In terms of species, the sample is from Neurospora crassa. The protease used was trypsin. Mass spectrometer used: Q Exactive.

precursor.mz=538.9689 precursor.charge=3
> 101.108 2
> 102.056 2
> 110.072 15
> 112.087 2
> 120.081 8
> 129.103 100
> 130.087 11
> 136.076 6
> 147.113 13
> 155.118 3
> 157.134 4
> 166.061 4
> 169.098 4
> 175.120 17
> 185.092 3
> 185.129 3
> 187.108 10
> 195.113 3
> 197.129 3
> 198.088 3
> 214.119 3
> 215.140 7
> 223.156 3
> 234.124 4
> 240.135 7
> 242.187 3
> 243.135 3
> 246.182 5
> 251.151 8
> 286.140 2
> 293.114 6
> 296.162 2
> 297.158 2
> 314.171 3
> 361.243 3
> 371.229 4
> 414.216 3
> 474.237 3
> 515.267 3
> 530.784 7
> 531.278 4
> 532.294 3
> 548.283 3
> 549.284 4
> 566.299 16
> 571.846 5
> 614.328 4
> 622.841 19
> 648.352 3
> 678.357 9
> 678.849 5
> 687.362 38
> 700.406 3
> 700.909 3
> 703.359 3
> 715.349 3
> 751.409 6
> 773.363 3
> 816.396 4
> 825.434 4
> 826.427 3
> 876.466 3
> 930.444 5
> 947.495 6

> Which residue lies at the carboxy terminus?
Arginine, written R.

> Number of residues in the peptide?
The peptide has 14 residues.

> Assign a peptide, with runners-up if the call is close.
IKEIAINTAESNRR 99%

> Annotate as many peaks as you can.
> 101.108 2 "imm(K)"
> 102.056 2 "imm(E)"
> 110.072 15 "?"
> 112.087 2 "imm(R-NH3)"
> 120.081 8 "?"
> 129.103 100 "?"
> 130.087 11 "?"
> 136.076 6 "?"
> 147.113 13 "?"
> 155.118 3 "?"
> 157.134 4 "?"
> 166.061 4 "?"
> 169.098 4 "?"
> 175.120 17 "y_1"
> 185.092 3 "?"
> 185.129 3 "?"
> 187.108 10 "?"
> 195.113 3 "?"
> 197.129 3 "?"
> 198.088 3 "?"
> 214.119 3 "?"
> 215.140 7 "?"
> 223.156 3 "?"
> 234.124 4 "?"
> 240.135 7 "?"
> 242.187 3 "b_2"
> 243.135 3 "?"
> 246.182 5 "?"
> 251.151 8 "?"
> 286.140 2 "?"
> 293.114 6 "?"
> 296.162 2 "internal-EIA-H2O"
> 297.158 2 "?"
> 314.171 3 "internal-EIA"
> 361.243 3 "?"
> 371.229 4 "b_3"
> 414.216 3 "?"
> 474.237 3 "y_8++"
> 515.267 3 "y_4-NH3"
> 530.784 7 "y_9++"
> 531.278 4 "?"
> 532.294 3 "y_4"
> 548.283 3 "?"
> 549.284 4 "?"
> 566.299 16 "y_10++"
> 571.846 5 "?"
> 614.328 4 "y_11-NH3++"
> 622.841 19 "y_11++"
> 648.352 3 "?"
> 678.357 9 "y_12-H2O++"
> 678.849 5 "y_12-NH3++"
> 687.362 38 "y_12++"
> 700.406 3 "?"
> 700.909 3 "?"
> 703.359 3 "?"
> 715.349 3 "y_6-NH3"
> 751.409 6 "y_13++"
> 773.363 3 "?"
> 816.396 4 "y_7-NH3"
> 825.434 4 "?"
> 826.427 3 "?"
> 876.466 3 "?"
> 930.444 5 "y_8-NH3"
> 947.495 6 "?"